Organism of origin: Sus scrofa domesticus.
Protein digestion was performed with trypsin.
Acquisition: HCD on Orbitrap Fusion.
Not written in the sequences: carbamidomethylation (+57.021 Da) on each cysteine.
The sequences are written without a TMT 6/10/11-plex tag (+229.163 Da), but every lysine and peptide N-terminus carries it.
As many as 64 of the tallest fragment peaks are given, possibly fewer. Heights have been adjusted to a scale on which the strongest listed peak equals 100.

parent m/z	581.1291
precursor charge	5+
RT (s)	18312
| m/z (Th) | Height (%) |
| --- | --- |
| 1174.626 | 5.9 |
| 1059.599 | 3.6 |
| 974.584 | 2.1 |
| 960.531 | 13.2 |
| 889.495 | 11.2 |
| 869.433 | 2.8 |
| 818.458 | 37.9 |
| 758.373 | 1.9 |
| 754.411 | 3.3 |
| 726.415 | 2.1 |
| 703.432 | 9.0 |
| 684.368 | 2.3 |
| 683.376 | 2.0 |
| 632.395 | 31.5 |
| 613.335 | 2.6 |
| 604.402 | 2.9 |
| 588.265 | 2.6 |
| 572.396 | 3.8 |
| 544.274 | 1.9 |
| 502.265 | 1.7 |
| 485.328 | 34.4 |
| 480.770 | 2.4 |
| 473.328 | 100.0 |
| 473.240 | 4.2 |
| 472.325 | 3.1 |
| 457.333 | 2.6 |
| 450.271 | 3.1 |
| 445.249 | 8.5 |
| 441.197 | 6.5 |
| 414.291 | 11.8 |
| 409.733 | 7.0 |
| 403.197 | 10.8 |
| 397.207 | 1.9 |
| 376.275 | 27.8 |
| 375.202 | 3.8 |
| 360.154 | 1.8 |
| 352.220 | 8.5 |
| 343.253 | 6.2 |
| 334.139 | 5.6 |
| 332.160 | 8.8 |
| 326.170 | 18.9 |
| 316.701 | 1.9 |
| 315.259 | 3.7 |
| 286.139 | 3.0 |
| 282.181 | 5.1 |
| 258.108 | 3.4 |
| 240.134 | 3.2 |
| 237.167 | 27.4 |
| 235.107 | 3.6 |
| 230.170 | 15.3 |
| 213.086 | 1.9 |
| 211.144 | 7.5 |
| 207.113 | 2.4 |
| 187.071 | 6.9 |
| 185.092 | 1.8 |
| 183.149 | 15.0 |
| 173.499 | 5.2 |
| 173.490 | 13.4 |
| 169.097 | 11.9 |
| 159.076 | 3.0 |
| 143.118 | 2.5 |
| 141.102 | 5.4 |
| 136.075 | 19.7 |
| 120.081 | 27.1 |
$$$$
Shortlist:
1. IAAFADAAVDPIDFPIAPAYAVPK - 0.99
Elemental formula: C133[13C]8H215N27[15N]2O36
Intensity explained: 88%
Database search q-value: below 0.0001
Source protein: Acetyl-CoA acetyltransferase, mitochondrial (ACAT1, A0A4X1UYA3)
Protein positions: 359-382
Taxon: Sus scrofa
Measured neutral mass: 2900.609 Da
Order taken from the database: P11-A17, P18-A21
What each peak is: [(376.275, "y1+ +K"), (473.328, "y2+ +P"), (237.167, "y2++"), (572.396, "y3+ +V"), (974.584, "y7+"), (343.253, "b1+ +I"), (414.291, "b2+ +A"), (485.328, "b3+ +A"), (632.395, "b4+ +F"), (703.432, "b5+ +A"), (818.458, "b6+ +D"), (889.495, "b7+ +A"), (960.531, "b8+ +A"), (1059.599, "b9+ +V"), (1174.626, "b10+ +D"), (315.259, "a1+"), (457.333, "a3+"), (604.402, "a4+"), (141.102, "internal AP-CO"), (159.076, "internal AD-CO"), (169.097, "internal AP"), (183.149, "internal PI-CO"), (185.092, "internal DP-CO"), (187.071, "internal AD"), (207.113, "internal AY-CO"), (211.144, "internal PI"), (213.086, "internal DP"), (235.107, "internal AY"), (240.134, "internal APA"), (258.108, "internal ADA"), (282.181, "internal PIA"), (286.139, "internal AVD"), (326.170, "internal DPI"), (332.160, "internal PAY"), (334.139, "internal FAD"), (360.154, "internal DFP"), (403.197, "internal APAY"), (441.197, "internal DPID"), (450.271, "internal PIAPA"), (473.240, "internal PIDF"), (502.265, "internal PAYAV"), (613.335, "internal PIAPAY"), (683.376, "internal PIDFPI"), (120.081, "immonium F"), (136.075, "immonium Y"), (230.170, "cleaved tag")]